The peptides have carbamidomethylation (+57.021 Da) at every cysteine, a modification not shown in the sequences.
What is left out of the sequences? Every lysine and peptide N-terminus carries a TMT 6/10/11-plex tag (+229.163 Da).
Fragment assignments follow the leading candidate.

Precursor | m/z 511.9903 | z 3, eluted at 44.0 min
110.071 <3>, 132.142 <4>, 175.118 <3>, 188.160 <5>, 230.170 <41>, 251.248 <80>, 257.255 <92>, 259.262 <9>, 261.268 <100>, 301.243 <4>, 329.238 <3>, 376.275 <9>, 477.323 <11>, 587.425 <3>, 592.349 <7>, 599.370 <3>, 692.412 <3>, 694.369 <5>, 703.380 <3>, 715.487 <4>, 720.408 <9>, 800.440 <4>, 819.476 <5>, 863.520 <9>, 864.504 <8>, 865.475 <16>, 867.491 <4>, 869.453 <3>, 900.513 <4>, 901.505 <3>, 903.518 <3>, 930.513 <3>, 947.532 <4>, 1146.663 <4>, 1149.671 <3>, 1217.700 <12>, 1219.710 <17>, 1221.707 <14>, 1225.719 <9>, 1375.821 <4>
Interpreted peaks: 230.17 is whole tag | 376.28 is y1 | 477.32 is y2 | 587.43 is b1 | 592.35 is y3 | 703.38 is y4-NH3 | 715.49 is b2 | 720.41 is y4 | 819.48 is y5 | 930.51 is y6-NH3 | 947.53 is y6
Peptide candidates:
#1 KQVQDTK (90%)
Formula: C59[13C]12H123N14[15N]3O19
Calculated monoisotopic mass: 1532.9495 Da
Mass error: -0.3 ppm
Matched intensity: 19%
Bond coverage: 6 of 6
Stretches of unproven order: none

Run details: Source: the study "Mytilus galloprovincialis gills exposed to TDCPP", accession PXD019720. The sample was obtained from Mytilus galloprovincialis. enzyme=trypsin. Analysis was carried out on LTQ Orbitrap Elite.